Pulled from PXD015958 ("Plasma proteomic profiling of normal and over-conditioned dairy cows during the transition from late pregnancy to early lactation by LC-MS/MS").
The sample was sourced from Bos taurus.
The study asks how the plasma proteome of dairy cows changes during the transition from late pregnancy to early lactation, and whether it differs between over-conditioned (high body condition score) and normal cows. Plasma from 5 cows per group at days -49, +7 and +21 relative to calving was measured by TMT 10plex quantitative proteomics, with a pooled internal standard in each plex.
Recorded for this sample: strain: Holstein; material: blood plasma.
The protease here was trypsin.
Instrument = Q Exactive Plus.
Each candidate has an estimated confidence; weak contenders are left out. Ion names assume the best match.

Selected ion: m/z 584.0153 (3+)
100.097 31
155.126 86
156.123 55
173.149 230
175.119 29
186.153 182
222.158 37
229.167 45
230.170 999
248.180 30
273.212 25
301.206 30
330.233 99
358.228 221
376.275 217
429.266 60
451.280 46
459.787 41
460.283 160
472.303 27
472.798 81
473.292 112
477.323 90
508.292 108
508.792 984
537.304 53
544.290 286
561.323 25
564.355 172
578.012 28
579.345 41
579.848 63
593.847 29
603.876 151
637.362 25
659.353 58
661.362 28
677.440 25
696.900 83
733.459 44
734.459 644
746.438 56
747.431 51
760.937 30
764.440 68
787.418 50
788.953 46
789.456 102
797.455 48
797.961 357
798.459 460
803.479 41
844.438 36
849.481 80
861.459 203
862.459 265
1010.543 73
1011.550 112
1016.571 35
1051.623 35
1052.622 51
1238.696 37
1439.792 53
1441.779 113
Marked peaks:
mz,ion
376.275,y(1)+ +K[TMT6plex]
477.323,y(2)+ +T
564.355,y(3)+ +S
677.440,y(4)+ +I
734.459,y(5)+ +G
849.481,y(6)+ +N[Deamidated]
603.876,y(7)++ +K[TMT6plex]
696.900,y(9)++ +AD
358.228,b(1)+ +[TMT6plex]-Q
429.266,b(2)+ +A
544.290,b(3)+ +D
451.280,b(4)++ +K[TMT6plex]
1016.571,b(5)+ +N[Deamidated]
508.792,b(5)++
537.304,b(6)++ +G
593.847,b(7)++ +I
637.362,b(8)++ +S
330.233,a(1)+
578.012,precursor-H2O+++
473.292,internal DK[TMT6plex]
659.353,internal ADK[TMT6plex]N[Deamidated]
230.170,intact tag
Hits:
1. [TMT6plex]-QADK[TMT6plex]N[Deamidated]GISTK[TMT6plex], 0.99
Mods: a TMT 6/10/11-plex tag on the N-terminus, a TMT 6/10/11-plex tag on K4, deamidation on N5 and a TMT 6/10/11-plex tag on K10 | Molecular formula: C67[13C]12H135N16[15N]3O24 | Calculated monoisotopic mass: 1749.0241 Da | Cleavages seen: 9 of 9 | Source protein: Complement C3 (C3, Q2UVX4) | Observed mass: 1749.024 Da | Order taken from the database: none